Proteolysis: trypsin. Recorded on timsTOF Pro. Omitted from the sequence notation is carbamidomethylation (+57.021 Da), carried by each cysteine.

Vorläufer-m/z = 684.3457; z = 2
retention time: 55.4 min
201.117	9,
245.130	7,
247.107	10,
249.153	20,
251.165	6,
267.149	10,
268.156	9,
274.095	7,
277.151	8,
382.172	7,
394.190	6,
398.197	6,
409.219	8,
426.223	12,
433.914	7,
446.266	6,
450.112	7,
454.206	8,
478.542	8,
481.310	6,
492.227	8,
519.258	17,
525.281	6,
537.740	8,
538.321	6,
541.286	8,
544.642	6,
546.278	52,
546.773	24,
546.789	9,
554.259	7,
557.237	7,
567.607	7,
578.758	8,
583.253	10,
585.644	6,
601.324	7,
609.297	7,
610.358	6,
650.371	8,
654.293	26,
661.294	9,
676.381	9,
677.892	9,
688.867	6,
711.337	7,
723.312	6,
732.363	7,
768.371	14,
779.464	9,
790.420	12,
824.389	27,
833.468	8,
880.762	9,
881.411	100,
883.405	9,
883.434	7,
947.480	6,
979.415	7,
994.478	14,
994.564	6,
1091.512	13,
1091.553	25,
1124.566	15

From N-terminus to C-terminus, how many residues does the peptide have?
Residue count: 12.

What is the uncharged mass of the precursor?
The m/z less the proton mass (1.00728), all multiplied by 2, is 1366.677 Da.

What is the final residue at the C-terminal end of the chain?
Lysine, K.

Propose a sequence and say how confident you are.
YLPIGGLAEFCK
Est. probability: 0.99

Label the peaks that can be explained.
454.206 y3 +FCK | 583.253 y4 +E | 654.293 y5 +A | 824.389 y7 +GL | 881.411 y8 +G | 994.478 y9 +I | 1091.553 y10 +P | 546.278 y10^2 | 277.151 b2 +YL | 601.324 b6 | 249.153 a2

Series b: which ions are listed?
b2 and b6.